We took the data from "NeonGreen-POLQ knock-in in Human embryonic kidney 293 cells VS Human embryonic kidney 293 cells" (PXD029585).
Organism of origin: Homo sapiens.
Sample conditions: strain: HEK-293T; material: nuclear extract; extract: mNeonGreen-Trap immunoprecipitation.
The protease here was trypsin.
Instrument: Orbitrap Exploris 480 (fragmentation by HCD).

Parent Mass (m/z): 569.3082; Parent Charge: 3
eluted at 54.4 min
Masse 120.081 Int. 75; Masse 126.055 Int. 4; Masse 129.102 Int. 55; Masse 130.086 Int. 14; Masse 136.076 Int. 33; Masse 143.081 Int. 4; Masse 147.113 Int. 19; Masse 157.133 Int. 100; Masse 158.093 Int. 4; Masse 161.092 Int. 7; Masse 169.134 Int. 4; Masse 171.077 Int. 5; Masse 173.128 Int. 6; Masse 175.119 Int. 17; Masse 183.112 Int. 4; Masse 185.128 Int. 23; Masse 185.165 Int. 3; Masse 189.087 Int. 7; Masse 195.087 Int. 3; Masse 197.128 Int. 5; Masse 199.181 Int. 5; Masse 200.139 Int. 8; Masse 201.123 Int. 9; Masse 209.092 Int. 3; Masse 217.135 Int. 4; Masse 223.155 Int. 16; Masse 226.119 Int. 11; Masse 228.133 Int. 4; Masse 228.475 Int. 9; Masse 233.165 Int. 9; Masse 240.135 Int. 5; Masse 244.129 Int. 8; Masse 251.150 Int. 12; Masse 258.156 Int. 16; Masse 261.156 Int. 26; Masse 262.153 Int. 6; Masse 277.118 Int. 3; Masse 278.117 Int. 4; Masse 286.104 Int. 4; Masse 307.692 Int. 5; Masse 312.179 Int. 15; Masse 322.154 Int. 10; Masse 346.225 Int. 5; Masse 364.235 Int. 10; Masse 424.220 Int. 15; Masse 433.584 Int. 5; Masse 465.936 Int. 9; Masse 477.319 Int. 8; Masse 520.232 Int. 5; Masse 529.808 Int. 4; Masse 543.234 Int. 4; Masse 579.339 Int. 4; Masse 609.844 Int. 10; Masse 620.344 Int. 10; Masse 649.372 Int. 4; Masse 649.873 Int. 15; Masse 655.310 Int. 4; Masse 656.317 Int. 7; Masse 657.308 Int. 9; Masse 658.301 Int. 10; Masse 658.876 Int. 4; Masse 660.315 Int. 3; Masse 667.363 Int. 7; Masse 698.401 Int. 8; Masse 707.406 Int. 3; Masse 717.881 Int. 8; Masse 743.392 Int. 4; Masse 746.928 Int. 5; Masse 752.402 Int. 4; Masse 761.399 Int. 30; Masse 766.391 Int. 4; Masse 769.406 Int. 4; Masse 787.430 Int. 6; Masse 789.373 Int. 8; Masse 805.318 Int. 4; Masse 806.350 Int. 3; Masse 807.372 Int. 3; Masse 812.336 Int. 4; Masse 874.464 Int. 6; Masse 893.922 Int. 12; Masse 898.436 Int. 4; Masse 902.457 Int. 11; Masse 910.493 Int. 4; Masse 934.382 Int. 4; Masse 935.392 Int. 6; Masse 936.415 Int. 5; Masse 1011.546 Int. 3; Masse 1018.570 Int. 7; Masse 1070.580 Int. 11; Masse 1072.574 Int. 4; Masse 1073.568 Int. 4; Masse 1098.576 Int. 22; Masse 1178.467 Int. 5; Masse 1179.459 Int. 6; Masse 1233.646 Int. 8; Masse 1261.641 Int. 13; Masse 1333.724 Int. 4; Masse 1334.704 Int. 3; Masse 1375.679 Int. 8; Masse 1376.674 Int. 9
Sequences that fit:
- ALSTDSIERLPVYNK | secure
Modified residues: none | Monoisotopic mass: 1704.9046 Da | Precursor error: -1.1 ppm | Explained intensity: 38% | Bond coverage: 9 of 14 | Source protein: [Pyruvate dehydrogenase (acetyl-transferring)] kinase isozyme 1, mitochondrial (PDK1, Q15118) | Taxon: Homo sapiens | Precursor neutral mass: 1704.903 Da
Ion assignments:
  157.133 a2
  129.102 y1-H2O
  136.076 immonium Y
  761.399 y13++
  261.156 y2
  185.128 b2
  147.113 y1
  424.220 y3
  130.086 y1-NH3
  609.844 y10++
  620.344 y5
  244.129 y2-NH3
  717.881 y12++
  667.363 y11++
  1018.570 y8
  1333.724 y11
  752.402 y13-H2O++